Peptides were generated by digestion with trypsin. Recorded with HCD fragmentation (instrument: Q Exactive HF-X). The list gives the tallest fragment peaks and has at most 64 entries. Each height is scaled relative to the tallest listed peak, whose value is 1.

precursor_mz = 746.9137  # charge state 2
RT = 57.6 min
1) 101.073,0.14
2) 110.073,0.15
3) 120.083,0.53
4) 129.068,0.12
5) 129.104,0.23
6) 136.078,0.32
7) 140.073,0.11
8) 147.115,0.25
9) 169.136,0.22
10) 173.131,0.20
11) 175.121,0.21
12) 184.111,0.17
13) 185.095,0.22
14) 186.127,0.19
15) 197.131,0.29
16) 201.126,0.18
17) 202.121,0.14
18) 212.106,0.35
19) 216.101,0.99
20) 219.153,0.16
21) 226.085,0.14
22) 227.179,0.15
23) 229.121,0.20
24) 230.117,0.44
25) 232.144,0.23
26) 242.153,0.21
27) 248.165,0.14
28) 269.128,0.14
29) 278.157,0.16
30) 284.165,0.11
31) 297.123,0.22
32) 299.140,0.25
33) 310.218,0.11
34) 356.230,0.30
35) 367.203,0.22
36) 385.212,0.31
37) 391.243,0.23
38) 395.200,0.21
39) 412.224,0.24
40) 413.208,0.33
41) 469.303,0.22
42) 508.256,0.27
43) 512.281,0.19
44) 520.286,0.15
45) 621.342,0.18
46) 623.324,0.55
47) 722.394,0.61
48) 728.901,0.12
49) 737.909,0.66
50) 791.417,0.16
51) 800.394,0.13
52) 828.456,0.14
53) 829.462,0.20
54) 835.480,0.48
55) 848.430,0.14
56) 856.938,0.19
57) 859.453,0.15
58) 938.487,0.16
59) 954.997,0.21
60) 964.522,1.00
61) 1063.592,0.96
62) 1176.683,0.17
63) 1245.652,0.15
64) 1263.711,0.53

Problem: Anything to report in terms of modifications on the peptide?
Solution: Nope.

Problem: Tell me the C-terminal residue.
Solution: Residue: arginine (R).

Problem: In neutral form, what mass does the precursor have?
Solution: Multiplying (m/z − 1.00728) by 2 gives a neutral mass of 1491.813 Da.

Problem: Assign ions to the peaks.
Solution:
964.522	y8
1063.592	y9
737.909	precursor-H2O++
722.394	y6
120.083	Imm-F
1263.711	y11
835.480	y7
230.117	b2
212.106	b2-H2O
413.208	b4-NH3
508.256	y4
299.140	b3-H2O
412.224	b4-H2O
232.144	y2
175.121	y1
173.131	internal SI-CO
229.121	internal VE
512.281	b5-NH3
201.126	internal SI
621.342	y5
1176.683	y10
101.073	a1
202.121	a2

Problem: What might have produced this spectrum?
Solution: QTSIVEITIFEGR - 0.99